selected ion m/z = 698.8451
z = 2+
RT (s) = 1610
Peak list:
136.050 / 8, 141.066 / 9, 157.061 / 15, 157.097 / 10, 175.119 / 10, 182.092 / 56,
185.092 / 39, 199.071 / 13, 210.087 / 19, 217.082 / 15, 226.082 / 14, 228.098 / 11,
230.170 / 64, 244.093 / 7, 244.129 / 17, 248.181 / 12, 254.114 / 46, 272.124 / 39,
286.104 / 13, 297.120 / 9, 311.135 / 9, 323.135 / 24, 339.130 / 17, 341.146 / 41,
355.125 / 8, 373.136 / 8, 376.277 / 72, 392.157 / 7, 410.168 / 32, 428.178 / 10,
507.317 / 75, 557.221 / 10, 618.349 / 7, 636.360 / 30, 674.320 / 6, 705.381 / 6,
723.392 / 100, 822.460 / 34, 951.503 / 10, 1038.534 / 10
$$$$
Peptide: [Acetyl]-AASSSEVSEMK[TMT6plex] [high]
Bond coverage: 9 of 10 | Protein: Proline-rich transmembrane protein 2 (Prrt2, D3ZFB6) | Residues: 2-12 | Order taken from the database: A1-A2
Explained peaks: {"723.392": "y4", "507.317": "y2", "376.277": "y1", "230.170": "cleaved tag", "254.114": "b3-H2O", "341.146": "b4-H2O", "185.092": "b2", "272.124": "b3", "822.460": "y5", "636.360": "y3", "244.129": "a3", "217.082": "int SE", "199.071": "int SE-H2O", "951.503": "y6", "157.097": "a2", "428.178": "b5-H2O", "557.221": "b6-H2O", "1038.534": "y7", "618.349": "y3-H2O", "705.381": "y4-H2O"}

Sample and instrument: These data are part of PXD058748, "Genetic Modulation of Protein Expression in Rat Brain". The sample analysed here came from Rattus norvegicus. Experimental condition: material: whole brain. enzyme=trypsin. Mass spectrometer Orbitrap Fusion, fragmentation HCD.